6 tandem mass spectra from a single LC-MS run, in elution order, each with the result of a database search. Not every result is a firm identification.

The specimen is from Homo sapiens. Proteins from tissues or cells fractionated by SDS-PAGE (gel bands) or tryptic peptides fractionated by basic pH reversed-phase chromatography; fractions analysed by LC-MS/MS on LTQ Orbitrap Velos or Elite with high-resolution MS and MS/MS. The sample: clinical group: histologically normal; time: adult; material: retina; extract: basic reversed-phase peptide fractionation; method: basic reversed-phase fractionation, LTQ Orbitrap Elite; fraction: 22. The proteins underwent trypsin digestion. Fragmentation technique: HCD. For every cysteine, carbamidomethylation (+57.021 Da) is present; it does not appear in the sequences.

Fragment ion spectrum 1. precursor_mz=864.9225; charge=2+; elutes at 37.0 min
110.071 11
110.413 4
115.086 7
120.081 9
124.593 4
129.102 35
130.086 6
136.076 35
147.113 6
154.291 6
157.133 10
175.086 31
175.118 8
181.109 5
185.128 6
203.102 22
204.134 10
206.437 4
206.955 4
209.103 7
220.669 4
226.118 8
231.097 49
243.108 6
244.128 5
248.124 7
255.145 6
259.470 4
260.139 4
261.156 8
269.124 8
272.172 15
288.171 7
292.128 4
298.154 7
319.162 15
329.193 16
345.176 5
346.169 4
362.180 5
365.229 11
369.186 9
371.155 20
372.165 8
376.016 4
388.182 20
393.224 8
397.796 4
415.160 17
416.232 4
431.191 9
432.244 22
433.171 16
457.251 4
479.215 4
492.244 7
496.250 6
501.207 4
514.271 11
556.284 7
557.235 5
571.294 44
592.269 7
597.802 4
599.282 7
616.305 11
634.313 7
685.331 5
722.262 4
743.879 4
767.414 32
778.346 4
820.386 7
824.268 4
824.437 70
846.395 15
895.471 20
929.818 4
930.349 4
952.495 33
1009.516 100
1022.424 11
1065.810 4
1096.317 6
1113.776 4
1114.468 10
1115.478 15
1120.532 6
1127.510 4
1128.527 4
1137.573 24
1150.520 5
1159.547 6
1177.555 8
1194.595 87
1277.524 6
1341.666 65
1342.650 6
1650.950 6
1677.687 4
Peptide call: TER[Deamidated]FGQGGAGPVGGQGPR (99%)
Mods: citrullination on R3 | Theoretical neutral mass: 1727.8339 Da | Explained intensity: 54%
Peaks accounted for: y1 (175.118); y2 (272.172); y3 (329.193); y4 (457.251); y5 (514.271); y6 (571.294); y8 (767.414); y9 (824.437); y10 (895.471); y11 (952.495); y12 (1009.516); y13 (1137.573); y14 (1194.595); y14^2+ (597.802); y15 (1341.666); b2 (231.097); b3 (388.182); b5 (592.269); y2-NH3 (255.145); b3-NH3 (371.155); b13-H2O^2+ (599.282); a2 (203.102); AGP internal (226.118); GQG internal (243.108); R[Deamidated]FG internal (362.180); PVGGQG internal (496.250); immonium F (120.081)

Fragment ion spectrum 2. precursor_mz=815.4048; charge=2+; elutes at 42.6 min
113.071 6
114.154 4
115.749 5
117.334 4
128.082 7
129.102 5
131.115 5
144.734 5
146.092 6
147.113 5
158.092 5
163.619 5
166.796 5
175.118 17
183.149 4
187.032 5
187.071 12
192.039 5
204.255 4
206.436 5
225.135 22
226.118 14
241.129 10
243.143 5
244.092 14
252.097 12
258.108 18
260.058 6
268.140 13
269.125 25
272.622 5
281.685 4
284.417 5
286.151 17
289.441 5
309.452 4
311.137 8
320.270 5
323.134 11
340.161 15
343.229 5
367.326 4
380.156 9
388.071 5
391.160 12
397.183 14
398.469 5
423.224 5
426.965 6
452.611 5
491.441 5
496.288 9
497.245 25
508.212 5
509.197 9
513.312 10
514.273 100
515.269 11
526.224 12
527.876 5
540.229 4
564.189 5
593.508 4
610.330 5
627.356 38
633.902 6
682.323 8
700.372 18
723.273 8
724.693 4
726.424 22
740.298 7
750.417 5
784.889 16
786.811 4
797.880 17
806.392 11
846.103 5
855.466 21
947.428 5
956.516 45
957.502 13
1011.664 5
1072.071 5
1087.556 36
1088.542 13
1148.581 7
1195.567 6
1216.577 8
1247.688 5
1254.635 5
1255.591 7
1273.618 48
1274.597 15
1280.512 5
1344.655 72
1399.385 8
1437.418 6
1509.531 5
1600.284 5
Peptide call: QR[Deamidated]AGEMTEVLPNQR (99%)
Mods: citrullination on R2 | Theoretical neutral mass: 1628.7941 Da | Explained intensity: 51%
Peaks accounted for: y1 (175.118); y4 (514.273); y5 (627.356); y6 (726.424); y7 (855.466); y8 (956.516); y9 (1087.556); y11 (1273.618); y12 (1344.655); b2 (286.151); y1-NH3 (158.092); y4-NH3 (497.245); y5-NH3 (610.330); b2-H2O (268.140); b2-NH3 (269.125); b3-NH3 (340.161); b4-NH3 (397.183); b5-NH3 (526.224); b11-H2O (1195.567); p-H2O^2+ (806.392); GE internal (187.071); AGE internal (258.108)

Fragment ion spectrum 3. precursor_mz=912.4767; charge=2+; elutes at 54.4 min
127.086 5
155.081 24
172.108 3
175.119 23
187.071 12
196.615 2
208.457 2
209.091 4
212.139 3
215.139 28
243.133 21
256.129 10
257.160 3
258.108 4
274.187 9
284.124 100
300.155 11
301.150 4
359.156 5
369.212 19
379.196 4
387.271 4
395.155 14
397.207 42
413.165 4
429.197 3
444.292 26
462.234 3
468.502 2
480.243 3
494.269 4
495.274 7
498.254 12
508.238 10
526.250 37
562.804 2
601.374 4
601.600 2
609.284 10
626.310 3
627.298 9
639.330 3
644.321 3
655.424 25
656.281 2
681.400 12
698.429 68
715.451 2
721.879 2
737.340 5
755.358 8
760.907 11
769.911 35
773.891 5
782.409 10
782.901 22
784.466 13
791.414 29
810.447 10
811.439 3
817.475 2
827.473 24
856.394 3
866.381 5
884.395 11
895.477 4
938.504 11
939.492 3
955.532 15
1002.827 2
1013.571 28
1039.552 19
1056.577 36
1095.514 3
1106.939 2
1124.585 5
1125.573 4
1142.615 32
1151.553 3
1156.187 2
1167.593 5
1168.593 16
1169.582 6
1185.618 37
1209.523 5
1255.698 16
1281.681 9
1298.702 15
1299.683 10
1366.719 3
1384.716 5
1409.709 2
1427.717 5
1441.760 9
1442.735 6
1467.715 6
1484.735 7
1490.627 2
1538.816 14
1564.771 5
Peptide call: LEPGELETQEPR[Deamidated]GLVR (99%)
Mods: citrullination on R12 | Theoretical neutral mass: 1822.9425 Da | Explained intensity: 65%
Peaks accounted for: y1 (175.119); y2 (274.187); y3 (387.271); y4 (444.292); y5 (601.374); y6 (698.429); y7 (827.473); y8 (955.532); y9 (1056.577); y10 (1185.618); y11 (1298.702); y14^2+ (791.414); b2 (243.133); b4 (397.207); b5 (526.250); b6 (639.330); y2-NH3 (257.160); y6-NH3 (681.400); y7-NH3 (810.447); y8-NH3 (938.504); y9-NH3 (1039.552); y10-NH3 (1168.593); y11-NH3 (1281.681); y14-H2O^2+ (782.409); y14-NH3^2+ (782.901); b4-H2O (379.196); b5-H2O (508.238); a2 (215.139); a4 (369.212); a5 (498.254); PG-CO internal (127.086); PG internal (155.081); GE internal (187.071); QE internal (258.108); EPG internal (284.124); GEL internal (300.155); ETQ internal (359.156); EPGE internal (413.165); GELE internal (429.197); PGELET internal (627.298)

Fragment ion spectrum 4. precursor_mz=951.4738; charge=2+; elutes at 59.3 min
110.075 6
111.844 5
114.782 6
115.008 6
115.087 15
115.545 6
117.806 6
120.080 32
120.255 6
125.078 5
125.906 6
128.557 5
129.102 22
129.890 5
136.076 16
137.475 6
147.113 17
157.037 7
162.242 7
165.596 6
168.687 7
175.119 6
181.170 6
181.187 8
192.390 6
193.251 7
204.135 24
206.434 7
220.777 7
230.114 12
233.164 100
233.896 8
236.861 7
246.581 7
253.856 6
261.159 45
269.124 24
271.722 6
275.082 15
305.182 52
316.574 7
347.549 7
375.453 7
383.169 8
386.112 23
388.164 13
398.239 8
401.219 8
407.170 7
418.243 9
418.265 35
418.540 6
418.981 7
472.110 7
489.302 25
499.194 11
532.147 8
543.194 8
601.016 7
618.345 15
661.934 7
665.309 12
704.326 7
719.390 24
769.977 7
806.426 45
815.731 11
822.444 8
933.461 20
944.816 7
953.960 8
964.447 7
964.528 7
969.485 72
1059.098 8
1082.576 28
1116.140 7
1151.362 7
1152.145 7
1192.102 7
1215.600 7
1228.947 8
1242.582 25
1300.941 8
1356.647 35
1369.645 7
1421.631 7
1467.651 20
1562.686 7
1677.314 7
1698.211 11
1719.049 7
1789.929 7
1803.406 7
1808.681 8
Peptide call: FLR[Deamidated]QNCIYSTEALTGK (99%)
Mods: citrullination on R3 | Theoretical neutral mass: 1900.9353 Da | Explained intensity: 54%
Peaks accounted for: y1 (147.113); y2 (204.135); y3 (305.182); y4 (418.265); y5 (489.302); y6 (618.345); y7 (719.390); y8 (806.426); y9 (969.485); y10 (1082.576); y12 (1356.647); b2 (261.159); b3 (418.243); b7 (933.461); y1-H2O (129.102); b3-NH3 (401.219); b12-NH3 (1467.651); a2 (233.164); NC internal (275.082); NCI internal (388.164); immonium F (120.080); immonium Y (136.076)

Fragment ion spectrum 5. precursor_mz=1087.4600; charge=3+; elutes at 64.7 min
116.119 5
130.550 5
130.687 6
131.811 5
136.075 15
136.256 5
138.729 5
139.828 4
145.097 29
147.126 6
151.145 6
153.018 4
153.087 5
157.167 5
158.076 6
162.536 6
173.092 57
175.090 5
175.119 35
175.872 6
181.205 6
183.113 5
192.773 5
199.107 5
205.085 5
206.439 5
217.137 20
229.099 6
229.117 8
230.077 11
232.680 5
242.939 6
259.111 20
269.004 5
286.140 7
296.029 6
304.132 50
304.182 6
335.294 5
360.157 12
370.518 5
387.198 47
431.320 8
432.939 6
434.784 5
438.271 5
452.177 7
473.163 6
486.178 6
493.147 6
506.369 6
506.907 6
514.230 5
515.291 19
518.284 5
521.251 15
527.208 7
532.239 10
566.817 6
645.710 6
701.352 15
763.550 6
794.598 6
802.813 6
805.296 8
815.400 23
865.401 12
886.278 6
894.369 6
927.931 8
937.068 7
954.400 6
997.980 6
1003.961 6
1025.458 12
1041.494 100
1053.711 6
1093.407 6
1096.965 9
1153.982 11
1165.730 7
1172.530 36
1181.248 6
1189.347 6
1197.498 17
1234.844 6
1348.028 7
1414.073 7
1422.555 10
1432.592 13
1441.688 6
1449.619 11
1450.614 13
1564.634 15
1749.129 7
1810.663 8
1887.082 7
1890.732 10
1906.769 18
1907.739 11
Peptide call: TAMLDGNYSDGEVNDLDN[Deamidated]YMPENGEKPDR (60%); TAMLDGNYSDGEVN[Deamidated]DLDNYMPENGEKPDR (20%); TAMLDGN[Deamidated]YSDGEVNDLDNYMPENGEKPDR (20%)
Peaks accounted for (best match): y1 (175.119); y3 (387.198); y4 (515.291); y6 (701.352); y7 (815.400); y9 (1041.494); y9^2+ (521.251); y10 (1172.530); y12 (1450.614); y16^2+ (954.400); y19^2+ (1096.965); y25^2+ (1422.555); b2 (173.092); b3 (304.132); b5 (532.239); y12-H2O (1432.592); y25-NH3^2+ (1414.073); b5-H2O (514.230); b14-H2O (1449.619); b15-H2O (1564.634); b18-H2O (1907.739); a2 (145.097); MP internal (229.099); LD internal (229.117); ND internal (230.077); LDG internal (286.140); MLD internal (360.157); PENGE internal (527.208); immonium Y (136.075)

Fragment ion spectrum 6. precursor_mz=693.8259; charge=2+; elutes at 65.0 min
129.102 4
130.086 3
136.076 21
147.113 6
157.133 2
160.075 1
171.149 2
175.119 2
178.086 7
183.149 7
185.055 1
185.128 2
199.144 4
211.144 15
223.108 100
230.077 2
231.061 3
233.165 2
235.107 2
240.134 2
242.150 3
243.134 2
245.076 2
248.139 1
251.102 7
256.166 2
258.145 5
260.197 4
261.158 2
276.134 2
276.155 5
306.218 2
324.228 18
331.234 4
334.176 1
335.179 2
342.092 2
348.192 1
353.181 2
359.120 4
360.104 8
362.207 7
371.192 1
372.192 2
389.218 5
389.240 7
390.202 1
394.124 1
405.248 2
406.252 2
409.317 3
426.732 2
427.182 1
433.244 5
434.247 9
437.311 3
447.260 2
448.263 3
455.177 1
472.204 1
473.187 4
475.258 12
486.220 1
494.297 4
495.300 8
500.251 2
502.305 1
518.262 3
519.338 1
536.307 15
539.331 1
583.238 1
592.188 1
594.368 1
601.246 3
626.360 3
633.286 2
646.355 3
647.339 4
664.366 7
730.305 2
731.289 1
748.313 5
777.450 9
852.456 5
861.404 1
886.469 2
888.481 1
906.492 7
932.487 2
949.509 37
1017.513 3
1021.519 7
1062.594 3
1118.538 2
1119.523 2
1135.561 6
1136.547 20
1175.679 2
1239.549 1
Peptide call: SYN[Deamidated]DELQFLEK (99%)
Mods: deamidation on N3 | Theoretical neutral mass: 1385.6351 Da | Explained intensity: 55%
Peaks accounted for: y1 (147.113); y2 (276.155); y3 (389.240); y4 (536.307); y5 (664.366); y6 (777.450); y7 (906.492); y8 (1021.519); y9 (1136.547); b2 (251.102); y1-H2O (129.102); y1-NH3 (130.086); y2-H2O (258.145); y5-H2O (646.355); y5-NH3 (647.339); y7-H2O (888.481); y9-H2O (1118.538); y9-NH3 (1119.523); b5-H2O (592.188); a2 (223.108); N[Deamidated]D internal (231.061); FL-CO internal (233.165); LQ internal (242.150); EL internal (243.134); DE internal (245.076); QF-CO internal (248.139); FL internal (261.158); QF internal (276.134); N[Deamidated]DE-H2O internal (342.092); ELQ-H2O internal (353.181); N[Deamidated]DE internal (360.104); ELQ internal (371.192); FLE-H2O internal (372.192); LQF internal (389.218); FLE internal (390.202); YN[Deamidated]D internal (394.124); N[Deamidated]DEL internal (473.187); DELQ internal (486.220); LQFL internal (502.305); ELQF internal (518.262); immonium Y (136.076)